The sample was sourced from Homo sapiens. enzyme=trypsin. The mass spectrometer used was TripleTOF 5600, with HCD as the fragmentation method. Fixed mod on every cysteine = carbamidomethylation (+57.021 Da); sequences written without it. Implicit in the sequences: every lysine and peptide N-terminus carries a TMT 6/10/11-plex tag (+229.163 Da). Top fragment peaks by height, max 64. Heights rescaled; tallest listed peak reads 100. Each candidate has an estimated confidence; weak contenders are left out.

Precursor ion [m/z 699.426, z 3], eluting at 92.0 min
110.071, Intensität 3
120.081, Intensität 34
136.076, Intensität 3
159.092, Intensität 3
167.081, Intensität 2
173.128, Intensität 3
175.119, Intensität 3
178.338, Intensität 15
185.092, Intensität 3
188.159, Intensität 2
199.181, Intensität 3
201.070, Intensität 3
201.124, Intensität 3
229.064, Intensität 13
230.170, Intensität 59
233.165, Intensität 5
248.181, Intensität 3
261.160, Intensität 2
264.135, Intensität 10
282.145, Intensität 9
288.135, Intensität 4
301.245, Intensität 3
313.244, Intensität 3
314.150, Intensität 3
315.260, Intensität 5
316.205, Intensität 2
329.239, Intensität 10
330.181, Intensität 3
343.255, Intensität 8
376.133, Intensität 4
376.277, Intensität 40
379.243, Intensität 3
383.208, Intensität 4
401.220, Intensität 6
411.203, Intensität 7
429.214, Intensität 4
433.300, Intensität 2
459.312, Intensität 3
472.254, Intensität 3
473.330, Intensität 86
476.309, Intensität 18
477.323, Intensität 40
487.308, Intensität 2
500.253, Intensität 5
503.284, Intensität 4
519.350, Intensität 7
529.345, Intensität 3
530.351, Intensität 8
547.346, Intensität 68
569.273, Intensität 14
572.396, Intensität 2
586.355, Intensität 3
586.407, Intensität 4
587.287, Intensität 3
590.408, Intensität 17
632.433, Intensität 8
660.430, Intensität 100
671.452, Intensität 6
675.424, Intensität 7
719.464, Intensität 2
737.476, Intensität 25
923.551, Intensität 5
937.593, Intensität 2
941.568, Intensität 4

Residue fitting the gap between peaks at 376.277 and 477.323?
Difference 101.046, in line with threonine (T) (residue mass 101.048).

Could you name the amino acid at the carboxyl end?
Lysine (K).

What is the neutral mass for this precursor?
Neutral mass: 2095.256 Da; formula: (m/z − 1.00728) × 3.

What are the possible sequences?
VFAIPPSFASIFLTK [confident, 99%]

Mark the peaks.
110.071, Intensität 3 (n/a)
120.081, Intensität 34 (immonium F)
136.076, Intensität 3 (n/a)
159.092, Intensität 3 (n/a)
167.081, Intensität 2 (internal PS-18)
173.128, Intensität 3 (internal SI-28)
175.119, Intensität 3 (n/a)
178.338, Intensität 15 (n/a)
185.092, Intensität 3 (internal PS)
188.159, Intensität 2 (n/a)
199.181, Intensität 3 (n/a)
201.070, Intensität 3 (n/a)
201.124, Intensität 3 (internal SI)
229.064, Intensität 13 (n/a)
230.170, Intensität 59 (intact tag)
233.165, Intensität 5 (internal IF-28)
248.181, Intensität 3 (n/a)
261.160, Intensität 2 (internal IF)
264.135, Intensität 10 (internal PPS-18)
282.145, Intensität 9 (internal PPS)
288.135, Intensität 4 (n/a)
301.245, Intensität 3 (a1)
313.244, Intensität 3 (n/a)
314.150, Intensität 3 (n/a)
315.260, Intensität 5 (n/a)
316.205, Intensität 2 (n/a)
329.239, Intensität 10 (b1)
330.181, Intensität 3 (n/a)
343.255, Intensität 8 (n/a)
376.133, Intensität 4 (n/a)
376.277, Intensität 40 (y1)
379.243, Intensität 3 (n/a)
383.208, Intensität 4 (n/a)
401.220, Intensität 6 (n/a)
411.203, Intensität 7 (n/a)
429.214, Intensität 4 (internal PPSF)
433.300, Intensität 2 (n/a)
459.312, Intensität 3 (y2-18)
472.254, Intensität 3 (n/a)
473.330, Intensität 86 (n/a)
476.309, Intensität 18 (b2)
477.323, Intensität 40 (y2)
487.308, Intensität 2 (n/a)
500.253, Intensität 5 (internal PPSFA)
503.284, Intensität 4 (n/a)
519.350, Intensität 7 (a3)
529.345, Intensität 3 (n/a)
530.351, Intensität 8 (n/a)
547.346, Intensität 68 (b3)
569.273, Intensität 14 (n/a)
572.396, Intensität 2 (y3-18)
586.355, Intensität 3 (n/a)
586.407, Intensität 4 (n/a)
587.287, Intensität 3 (internal PPSFAS)
590.408, Intensität 17 (y3)
632.433, Intensität 8 (a4)
660.430, Intensität 100 (b4)
671.452, Intensität 6 (n/a)
675.424, Intensität 7 (n/a)
719.464, Intensität 2 (y4-18)
737.476, Intensität 25 (y4)
923.551, Intensität 5 (b7-18)
937.593, Intensität 2 (y6)
941.568, Intensität 4 (b7)

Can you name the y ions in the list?
y1, y2, y3, y4 and y6.

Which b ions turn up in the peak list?
b1, b2, b3, b4 and b7.

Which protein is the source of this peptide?
Immunoglobulin heavy constant mu (IGHM, P01871), residues 224 to 238; it is shared, with other genes numbering 1.

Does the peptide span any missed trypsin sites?
No, none.